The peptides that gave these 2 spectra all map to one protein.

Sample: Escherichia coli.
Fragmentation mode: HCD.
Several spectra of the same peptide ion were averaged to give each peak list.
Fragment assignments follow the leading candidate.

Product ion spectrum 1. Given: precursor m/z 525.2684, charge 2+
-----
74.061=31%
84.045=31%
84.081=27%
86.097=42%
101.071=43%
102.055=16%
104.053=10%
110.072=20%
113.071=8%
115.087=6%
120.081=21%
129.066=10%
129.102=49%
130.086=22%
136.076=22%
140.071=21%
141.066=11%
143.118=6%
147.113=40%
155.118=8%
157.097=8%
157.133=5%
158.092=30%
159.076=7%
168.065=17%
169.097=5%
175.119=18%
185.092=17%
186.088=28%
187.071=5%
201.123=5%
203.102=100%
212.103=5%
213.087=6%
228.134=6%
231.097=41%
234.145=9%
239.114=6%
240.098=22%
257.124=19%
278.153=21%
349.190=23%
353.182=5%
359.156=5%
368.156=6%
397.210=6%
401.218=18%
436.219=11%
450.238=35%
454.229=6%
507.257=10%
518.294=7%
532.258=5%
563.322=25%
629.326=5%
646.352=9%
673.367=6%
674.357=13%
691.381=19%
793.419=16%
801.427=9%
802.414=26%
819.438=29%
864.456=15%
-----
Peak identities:
147.113	y1 +K
278.153	y2 +M
349.190	y3 +A
450.238	y4 +T
563.322	y5 +L
691.381	y6 +Q
819.438	y7 +Q
231.097	b2 +TE
359.156	b3 +Q
129.102	y1-H2O
130.086	y1-NH3
673.367	y6-H2O
674.357	y6-NH3
801.427	y7-H2O
802.414	y7-NH3
401.218	y7-H2O(2+)
213.087	b2-H2O
74.061	a1
203.102	a2
257.124	int QQ
84.045	immonium E-H2O
84.081	immonium K-NH3
86.097	immonium L/I
101.071	immonium Q
102.055	immonium E
104.053	immonium M
ID: TEQQLTAMK 0.99

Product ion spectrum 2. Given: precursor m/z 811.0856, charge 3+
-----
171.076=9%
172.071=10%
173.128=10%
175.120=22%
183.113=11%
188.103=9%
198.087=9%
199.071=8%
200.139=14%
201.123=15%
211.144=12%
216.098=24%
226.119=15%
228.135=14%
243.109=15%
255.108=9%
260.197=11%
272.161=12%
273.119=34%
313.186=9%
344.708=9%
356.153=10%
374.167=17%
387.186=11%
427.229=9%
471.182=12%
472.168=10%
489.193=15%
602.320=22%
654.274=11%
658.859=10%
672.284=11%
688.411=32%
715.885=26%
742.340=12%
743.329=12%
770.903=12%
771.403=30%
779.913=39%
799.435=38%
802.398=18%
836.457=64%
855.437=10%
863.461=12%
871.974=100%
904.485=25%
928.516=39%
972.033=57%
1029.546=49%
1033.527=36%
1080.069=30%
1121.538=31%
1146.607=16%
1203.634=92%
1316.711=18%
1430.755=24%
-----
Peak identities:
260.197	y2 +LK
688.411	y6
344.708	y6(2+)
904.485	y8 +TD
1033.527	y9 +E
1146.607	y10 +L
1203.634	y11 +G
602.320	y11(2+)
1316.711	y12 +I
658.859	y12(2+)
1430.755	y13 +N
715.885	y13(2+)
779.913	y14(2+) +Q
836.457	y15(2+) +L
871.974	y16(2+) +A
928.516	y17(2+) +L
972.033	y18(2+) +S
1029.546	y19(2+) +D
1080.069	y20(2+) +T
273.119	b3 +TGN
374.167	b4 +T
489.193	b5 +D
770.903	y14-H2O(2+)
771.403	y14-NH3(2+)
863.461	y16-NH3(2+)
255.108	b3-H2O
356.153	b4-H2O
471.182	b5-H2O
472.168	b5-NH3
672.284	b7-NH3
742.340	b8-H2O
172.071	int GN
173.128	int SL-CO
183.113	int SL-H2O
188.103	int NT-CO
198.087	int NT-H2O
200.139	int NI-CO
201.123	int SL
216.098	int NT
228.135	int NI
243.109	int QN
272.161	int SLA
313.186	int ALQ
387.186	int DSLA
427.229	int ALQN
ID: TGNTDSLALQNIGLETDSRGQLK 0.98

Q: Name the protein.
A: Soluble pyridine nucleotide transhydrogenase (sthA, P27306).

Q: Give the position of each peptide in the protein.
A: TGNTDSLALQNIGLETDSRGQLK (272-294), TEQQLTAMK (362-370).

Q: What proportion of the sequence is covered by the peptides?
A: Covered residues: 32/466 (7%).